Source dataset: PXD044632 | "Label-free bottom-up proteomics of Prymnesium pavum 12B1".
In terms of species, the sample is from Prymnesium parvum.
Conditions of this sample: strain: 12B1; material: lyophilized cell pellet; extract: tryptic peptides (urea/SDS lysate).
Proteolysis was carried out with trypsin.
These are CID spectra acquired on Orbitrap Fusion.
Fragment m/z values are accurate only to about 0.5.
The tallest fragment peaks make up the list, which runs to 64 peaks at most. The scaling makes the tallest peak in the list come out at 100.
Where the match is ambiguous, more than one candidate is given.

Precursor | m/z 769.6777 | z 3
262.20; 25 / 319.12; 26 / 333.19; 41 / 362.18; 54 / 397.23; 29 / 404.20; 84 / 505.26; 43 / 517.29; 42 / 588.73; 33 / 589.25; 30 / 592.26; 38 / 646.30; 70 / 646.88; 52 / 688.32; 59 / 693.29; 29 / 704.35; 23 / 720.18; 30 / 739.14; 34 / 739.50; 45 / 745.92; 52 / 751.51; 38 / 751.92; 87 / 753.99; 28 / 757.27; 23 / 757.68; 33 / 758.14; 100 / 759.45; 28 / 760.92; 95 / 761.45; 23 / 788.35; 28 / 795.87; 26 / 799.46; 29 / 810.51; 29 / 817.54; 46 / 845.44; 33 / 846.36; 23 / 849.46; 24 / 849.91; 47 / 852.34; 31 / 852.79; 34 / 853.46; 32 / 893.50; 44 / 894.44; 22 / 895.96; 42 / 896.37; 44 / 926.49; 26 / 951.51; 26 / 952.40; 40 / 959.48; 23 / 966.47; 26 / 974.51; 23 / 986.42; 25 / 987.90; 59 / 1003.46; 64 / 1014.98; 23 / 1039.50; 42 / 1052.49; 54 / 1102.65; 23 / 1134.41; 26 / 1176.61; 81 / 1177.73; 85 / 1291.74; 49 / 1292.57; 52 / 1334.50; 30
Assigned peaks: [(333.19, "y_3+ +EGK"), (404.20, "y_4+ +A"), (517.29, "y_5+ +I"), (646.30, "y_6+ +E"), (845.44, "y_8+ +AQ"), (1102.65, "y_10+ +EQ"), (745.92, "y_14++"), (810.51, "y_15++ +E"), (589.25, "b_6+"), (688.32, "b_7+ +V"), (1134.41, "b_11+"), (1334.50, "b_13+ +AE"), (896.37, "b_17++"), (952.40, "b_18++ +I"), (987.90, "b_19++ +A"), (1052.49, "b_20++ +E"), (757.27, "y_7-NH3+"), (986.42, "b_10-NH3+"), (1003.46, "b_10+ or y_19++"), (846.36, "y_8+ M+1")]
Matches:
* TAEESAVEGEMAEQAQEIAEGK | confident, 99%
Mods: none; Calculated monoisotopic mass: 2306.0220 Da; Precursor error: -4.6 ppm; Share of listed intensity explained: 33%; Bonds covered: 12 of 21; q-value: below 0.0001; Observed mass: 2306.011 Da; Order taken from the database: T1-A6, G9-M11, A15-Q16, G21-K22